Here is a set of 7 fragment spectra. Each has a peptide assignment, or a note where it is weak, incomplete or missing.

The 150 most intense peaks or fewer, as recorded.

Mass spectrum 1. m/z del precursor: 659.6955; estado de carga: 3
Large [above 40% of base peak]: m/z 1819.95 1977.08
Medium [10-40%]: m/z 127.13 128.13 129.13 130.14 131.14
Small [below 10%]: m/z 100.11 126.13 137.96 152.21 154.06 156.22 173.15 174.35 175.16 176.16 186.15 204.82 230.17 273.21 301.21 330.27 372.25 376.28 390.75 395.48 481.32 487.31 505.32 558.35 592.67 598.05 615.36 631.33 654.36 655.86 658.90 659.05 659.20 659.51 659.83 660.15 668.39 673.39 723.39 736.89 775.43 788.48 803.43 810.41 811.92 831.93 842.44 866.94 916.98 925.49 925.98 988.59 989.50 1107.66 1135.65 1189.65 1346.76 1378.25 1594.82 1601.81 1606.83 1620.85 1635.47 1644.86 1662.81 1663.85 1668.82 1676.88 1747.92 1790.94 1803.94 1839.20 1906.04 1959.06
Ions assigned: 376.28 [y1 +K(+229.16)], 505.32 [y2 +E], 668.39 [y3 +Y], 842.44 [y4 +C(+71.04)], 989.50 [y5 +F], 1346.76 [y6 +K(+229.16)], 1676.88 [y10], 301.21 [b1 +(+229.16)-A], 372.25 [b2 +A], 631.33 [b5 +GSD], 988.59 [b6 +K(+229.16)], 1135.65 [b7 +F], 736.89 [b9 2+ +C(+71.04)Y], 1601.81 [b10 +E], 487.31 [y2-H2O], 273.21 [a1], 1107.66 [a7], 1977.08 [precursor], 230.17 [intact tag], 126.13 [tag reporter], 127.13 [tag reporter], 128.13 [tag reporter], 129.13 [tag reporter], 130.14 [tag reporter], 131.14 [tag reporter]
Interpretation: (+229.16)-AAGSDK(+229.16)FC(+71.04)YEK(+229.16)
Assignment confidence: 90%

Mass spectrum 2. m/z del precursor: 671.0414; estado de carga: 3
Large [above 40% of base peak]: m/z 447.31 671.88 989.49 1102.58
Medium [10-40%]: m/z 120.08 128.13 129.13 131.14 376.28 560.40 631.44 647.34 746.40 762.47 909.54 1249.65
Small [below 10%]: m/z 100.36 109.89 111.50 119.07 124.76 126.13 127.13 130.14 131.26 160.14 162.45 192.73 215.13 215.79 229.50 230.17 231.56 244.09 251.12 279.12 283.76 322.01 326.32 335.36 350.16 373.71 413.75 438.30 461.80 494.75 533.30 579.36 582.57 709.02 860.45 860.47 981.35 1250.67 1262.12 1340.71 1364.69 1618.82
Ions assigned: 376.28 [y1 +K(+229.16)], 447.31 [y2 +A], 560.40 [y3 +I], 631.44 [y4 +A], 909.54 [y6 +FM], 533.30 [b3 +(+229.16)-TAM], 647.34 [b4 +N], 746.40 [b5 +V], 860.45 [b6 +N], 989.49 [b7 +E], 1102.58 [b8 +I], 1249.65 [b9 +F], 1618.82 [b13-NH3], 244.09 [internal NE], 251.12 [internal FM-CO], 279.12 [internal FM], 120.08 [Imm-F], 230.17 [intact tag], 126.13 [tag reporter], 127.13 [tag reporter], 128.13 [tag reporter], 129.13 [tag reporter], 130.14 [tag reporter], 131.14 [tag reporter]
Interpretation: (+229.16)-TAMNVNEIFMAIAK(+229.16)
Assignment confidence: 99%

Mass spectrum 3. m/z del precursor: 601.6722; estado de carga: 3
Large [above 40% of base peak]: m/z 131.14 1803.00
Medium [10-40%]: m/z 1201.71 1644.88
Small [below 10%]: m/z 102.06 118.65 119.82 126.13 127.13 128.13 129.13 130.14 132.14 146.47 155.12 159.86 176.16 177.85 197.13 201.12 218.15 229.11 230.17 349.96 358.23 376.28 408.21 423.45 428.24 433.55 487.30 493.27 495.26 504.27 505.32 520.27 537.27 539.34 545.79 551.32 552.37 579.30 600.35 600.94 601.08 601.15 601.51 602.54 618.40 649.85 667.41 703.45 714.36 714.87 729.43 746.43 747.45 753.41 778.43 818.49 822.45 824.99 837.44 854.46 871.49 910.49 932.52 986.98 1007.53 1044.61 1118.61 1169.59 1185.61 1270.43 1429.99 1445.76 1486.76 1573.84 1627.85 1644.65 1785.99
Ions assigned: 376.28 [y1 +K(+229.16)], 505.32 [y2 +E], 618.40 [y3 +L], 747.45 [y4 +E], 818.49 [y5 +A], 932.52 [y6 +N], 1445.76 [y10], 358.23 [b1 +(+229.16)-Q], 871.49 [b5], 493.27 [b6 2+ +N], 1185.61 [b8 +AE], 649.85 [b9 2+ +L], 714.36 [b10 2+ +E], 487.30 [y2-H2O], 729.43 [y4-H2O], 714.87 [y10-NH3 2+], 854.46 [b5-NH3], 520.27 [b7-NH3 2+], 1803.00 [precursor], 102.06 [Imm-E], 230.17 [intact tag], 126.13 [tag reporter], 127.13 [tag reporter], 128.13 [tag reporter], 129.13 [tag reporter], 130.14 [tag reporter], 131.14 [tag reporter], 132.14 [tag reporter isotope]
Interpretation: (+229.16)-QLERDNAELEK(+229.16)
Assignment confidence: 90%

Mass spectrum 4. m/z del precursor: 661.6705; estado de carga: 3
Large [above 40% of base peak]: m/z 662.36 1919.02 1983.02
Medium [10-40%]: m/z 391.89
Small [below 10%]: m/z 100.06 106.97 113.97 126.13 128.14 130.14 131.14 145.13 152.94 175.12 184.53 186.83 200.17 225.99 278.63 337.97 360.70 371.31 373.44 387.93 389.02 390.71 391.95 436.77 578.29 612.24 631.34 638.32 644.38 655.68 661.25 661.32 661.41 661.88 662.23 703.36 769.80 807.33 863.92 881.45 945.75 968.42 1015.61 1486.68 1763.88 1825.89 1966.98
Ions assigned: 175.12 [y1 +R], 578.29 [y5], 968.42 [y9], 1015.61 [b5], 703.36 [b9 2+], 655.68 [precursor-H2O 3+], 1983.02 [precursor], 126.13 [tag reporter], 128.14 [tag reporter], 130.14 [tag reporter], 131.14 [tag reporter]
Interpretation: (+229.16)-GK(+229.16)QQDGAM(+15.99)DSSQTR
Assignment confidence: 60%

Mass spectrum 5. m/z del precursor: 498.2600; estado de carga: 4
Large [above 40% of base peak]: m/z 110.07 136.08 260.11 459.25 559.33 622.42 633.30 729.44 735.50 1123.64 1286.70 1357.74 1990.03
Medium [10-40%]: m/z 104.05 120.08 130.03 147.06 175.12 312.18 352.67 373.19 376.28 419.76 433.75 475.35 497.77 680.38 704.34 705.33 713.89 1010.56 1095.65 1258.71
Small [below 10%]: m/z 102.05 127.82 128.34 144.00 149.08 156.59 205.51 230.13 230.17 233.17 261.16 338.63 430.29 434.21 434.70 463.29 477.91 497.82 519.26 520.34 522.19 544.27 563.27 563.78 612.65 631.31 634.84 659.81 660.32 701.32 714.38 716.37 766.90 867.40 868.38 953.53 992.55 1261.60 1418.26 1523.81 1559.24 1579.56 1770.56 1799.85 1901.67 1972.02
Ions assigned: 175.12 [y1 +R], 312.18 [y2 +H], 156.59 [y2 2+], 459.25 [y3 +F], 230.13 [y3 2+], 633.30 [y4 +C(+71.04)], 704.34 [y5 +A], 352.67 [y5 2+], 867.40 [y6 +Y], 434.21 [y6 2+], 519.26 [y8 2+ +GL], 1261.60 [y10 +HS], 631.31 [y10 2+], 477.91 [y12 3+ +LG], 430.29 [b2 +(+229.16)-SL], 559.33 [b3 +E], 729.44 [b5 +LG], 433.75 [b6 2+ +H], 953.53 [b7 +S], 1010.56 [b8 +G], 1123.64 [b9 +L], 1286.70 [b10 +Y], 1357.74 [b11 +A], 992.55 [b8-H2O], 1095.65 [a9], 1258.71 [a10], 1990.03 [precursor], 110.07 [Imm-H], 120.08 [Imm-F], 136.08 [Imm-Y]
Interpretation: (+229.16)-SLELGHSGLYAC(+71.04)FHR
Assignment confidence: 99%

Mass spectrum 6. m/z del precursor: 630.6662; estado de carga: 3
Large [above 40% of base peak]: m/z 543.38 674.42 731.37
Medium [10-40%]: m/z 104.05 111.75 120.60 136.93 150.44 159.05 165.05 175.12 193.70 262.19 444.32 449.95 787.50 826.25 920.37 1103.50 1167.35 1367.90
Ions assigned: 175.12 [y1 +R], 731.37 [y6], 1103.50 [y9 +DEQ], 543.38 [b3 +(+229.16)-TLV], 674.42 [b4 +M], 787.50 [b5 +L], 104.05 [Imm-M]
Interpretation: (+229.16)-TLVMLDEQGEQLER
Assignment confidence: 90%

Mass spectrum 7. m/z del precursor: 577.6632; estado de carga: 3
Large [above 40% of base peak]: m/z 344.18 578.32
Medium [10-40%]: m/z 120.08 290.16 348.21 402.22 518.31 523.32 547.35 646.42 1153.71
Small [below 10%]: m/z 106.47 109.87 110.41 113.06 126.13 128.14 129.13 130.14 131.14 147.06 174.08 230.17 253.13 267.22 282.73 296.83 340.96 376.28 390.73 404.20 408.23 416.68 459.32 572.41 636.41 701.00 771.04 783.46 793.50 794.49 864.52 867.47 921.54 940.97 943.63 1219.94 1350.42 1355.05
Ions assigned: 376.28 [y1 +K(+229.16)], 523.32 [y2 +M(+15.99)], 636.41 [y3 +L], 867.47 [y5 +GC(+71.04)], 547.35 [b3 +(+229.16)-GFL], 646.42 [b4 +V], 793.50 [b5 +F], 864.52 [b6 +A], 921.54 [b7 +G], 459.32 [y2-CH4SO], 120.08 [Imm-F], 230.17 [intact tag], 126.13 [tag reporter], 128.14 [tag reporter], 129.13 [tag reporter], 130.14 [tag reporter], 131.14 [tag reporter]
Interpretation: (+229.16)-GFLVFAGC(+71.04)LM(+15.99)K(+229.16)
Assignment confidence: 99%

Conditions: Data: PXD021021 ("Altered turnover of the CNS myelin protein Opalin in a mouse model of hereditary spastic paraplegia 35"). In terms of species, the sample is from Mus musculus. The protease here was trypsin. Measured on LTQ Orbitrap Velos. Processing: isotope clusters collapsed and converted to charge 1; other peaks left as measured.